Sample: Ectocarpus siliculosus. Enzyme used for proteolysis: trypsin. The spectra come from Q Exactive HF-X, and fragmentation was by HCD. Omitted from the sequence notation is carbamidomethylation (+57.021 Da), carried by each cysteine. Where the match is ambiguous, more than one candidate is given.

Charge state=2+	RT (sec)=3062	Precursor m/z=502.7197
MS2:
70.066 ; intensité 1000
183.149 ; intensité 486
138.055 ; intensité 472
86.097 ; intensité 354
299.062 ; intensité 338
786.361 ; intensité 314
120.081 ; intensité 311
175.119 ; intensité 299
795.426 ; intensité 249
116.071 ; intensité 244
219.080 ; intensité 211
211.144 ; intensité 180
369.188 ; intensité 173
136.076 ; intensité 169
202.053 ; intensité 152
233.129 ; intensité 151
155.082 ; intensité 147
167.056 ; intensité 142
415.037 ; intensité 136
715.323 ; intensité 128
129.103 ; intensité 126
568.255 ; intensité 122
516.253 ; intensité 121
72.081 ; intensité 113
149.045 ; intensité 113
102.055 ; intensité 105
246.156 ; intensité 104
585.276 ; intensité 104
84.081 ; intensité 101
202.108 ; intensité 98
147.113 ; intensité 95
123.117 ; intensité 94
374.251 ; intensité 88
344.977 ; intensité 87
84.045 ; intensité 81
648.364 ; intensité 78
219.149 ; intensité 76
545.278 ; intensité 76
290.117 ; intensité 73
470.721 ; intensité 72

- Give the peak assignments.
  120.081: immonium F
155.082: b2-CH4SO+
175.119: y1+
219.080: b2+
290.117: b3+
470.721: prec-CH4SO++
568.255: y4+
715.323: y5+
786.361: y6+

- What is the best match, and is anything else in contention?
  AM[+15.9949]AFFMDR
Certainty: 99%